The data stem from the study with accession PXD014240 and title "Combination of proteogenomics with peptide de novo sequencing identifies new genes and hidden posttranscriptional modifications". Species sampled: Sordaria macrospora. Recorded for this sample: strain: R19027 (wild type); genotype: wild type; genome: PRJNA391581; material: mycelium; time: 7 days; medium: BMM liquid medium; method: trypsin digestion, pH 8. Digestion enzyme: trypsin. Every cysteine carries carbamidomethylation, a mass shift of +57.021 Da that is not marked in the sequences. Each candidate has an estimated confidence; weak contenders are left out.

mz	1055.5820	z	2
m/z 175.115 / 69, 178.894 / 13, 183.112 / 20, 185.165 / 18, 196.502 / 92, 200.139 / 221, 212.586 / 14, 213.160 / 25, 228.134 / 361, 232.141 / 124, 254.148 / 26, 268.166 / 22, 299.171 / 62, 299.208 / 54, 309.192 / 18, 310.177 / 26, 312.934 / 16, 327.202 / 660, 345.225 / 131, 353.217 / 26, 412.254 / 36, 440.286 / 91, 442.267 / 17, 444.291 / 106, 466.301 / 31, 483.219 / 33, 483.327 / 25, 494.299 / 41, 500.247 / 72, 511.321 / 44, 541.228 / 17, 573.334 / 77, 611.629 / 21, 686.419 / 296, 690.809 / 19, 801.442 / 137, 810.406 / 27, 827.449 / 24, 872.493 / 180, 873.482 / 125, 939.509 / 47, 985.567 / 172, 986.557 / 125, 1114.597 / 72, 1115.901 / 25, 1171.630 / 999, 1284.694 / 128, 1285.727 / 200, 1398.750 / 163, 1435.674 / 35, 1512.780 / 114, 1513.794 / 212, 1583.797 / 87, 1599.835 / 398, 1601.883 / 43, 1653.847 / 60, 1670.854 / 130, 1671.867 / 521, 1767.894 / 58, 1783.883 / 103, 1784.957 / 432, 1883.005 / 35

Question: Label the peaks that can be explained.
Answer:
- 232.14: y2
- 345.23: y3
- 444.29: y4
- 573.33: y5
- 686.42: y6
- 801.44: y7
- 872.49: y8
- 985.57: y9
- 1114.60: y10
- 1171.63: y11
- 1284.69: y12
- 1398.75: y13
- 1512.78: y14
- 1599.84: y15
- 1670.85: y16
- 1883.01: y18
- 228.13: b2
- 327.20: b3
- 440.29: b4
- 511.32: b5
- 939.51: b9
- 1653.85: y16-NH3
- 309.19: b3-H2O
- 310.18: b3-NH3
- 494.30: b5-NH3
- 200.14: a2
- 299.21: a3
- 483.33: a5
- 185.17: internal LV-CO
- 213.16: internal LV

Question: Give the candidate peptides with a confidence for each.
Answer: NLVLASNNIGELADLEVLGR, 0.99